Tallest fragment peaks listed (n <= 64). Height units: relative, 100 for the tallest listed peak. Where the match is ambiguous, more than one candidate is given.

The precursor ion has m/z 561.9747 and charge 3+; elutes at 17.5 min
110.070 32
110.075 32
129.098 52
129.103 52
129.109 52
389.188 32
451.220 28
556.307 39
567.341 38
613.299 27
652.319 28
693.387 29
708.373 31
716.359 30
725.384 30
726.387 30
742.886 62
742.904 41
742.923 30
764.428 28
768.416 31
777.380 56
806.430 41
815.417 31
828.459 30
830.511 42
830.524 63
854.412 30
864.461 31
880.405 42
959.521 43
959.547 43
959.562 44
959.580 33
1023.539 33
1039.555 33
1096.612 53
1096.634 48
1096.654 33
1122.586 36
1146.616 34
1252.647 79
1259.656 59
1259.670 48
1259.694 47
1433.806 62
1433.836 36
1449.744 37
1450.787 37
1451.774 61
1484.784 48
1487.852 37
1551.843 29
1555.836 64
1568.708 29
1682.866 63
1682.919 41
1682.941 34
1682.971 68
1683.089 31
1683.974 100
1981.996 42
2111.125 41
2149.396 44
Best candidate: KAPQYHEIGRSIATL (confidence 90%)
Modified residues: none
Chemical formula: C75H122N22O22
Monoisotopic mass: 1682.9104 Da
Precursor mass error: -4.8 ppm
Share of listed intensity explained: 22%
Cleavages seen: 7 of 14
From protein: Sodium bicarbonate cotransporter 3 (SLC4A7, Q9Y6M7)
Residues: 477-491
Species: Homo sapiens
Precursor neutral mass: 1682.902 Da
Labelled peaks: 110.070 = Imm-H | 556.307 = precursor-NH3+++ | 725.384 = b6 | 726.387 = b13++ | 742.904 = y13++ | 768.416 = b14-NH3++ | 830.511 = y8 | 854.412 = b7 | 959.547 = y9 | 1096.612 = y10 | 1259.670 = y11 | 1451.774 = b13 | 1484.784 = y13 | 1555.836 = y14

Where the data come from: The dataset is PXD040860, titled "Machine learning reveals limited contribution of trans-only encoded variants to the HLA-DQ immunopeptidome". Species sampled: Homo sapiens. Recorded for this sample: run type: fraction series; strain: IHW09043; material: HLA-homozygous B lymphoblastoid cells; medium: RPMI with 15% fetal bovine serum and sodium pyruvate; extract: HLA-DQ-bound peptides (SPVL3 antibody affinity eluate); fraction: RP-HPLC fraction 20. Data were acquired on peptides that had not been treated with a protease. The mass spectrometer used for acquisition was TripleTOF 5600.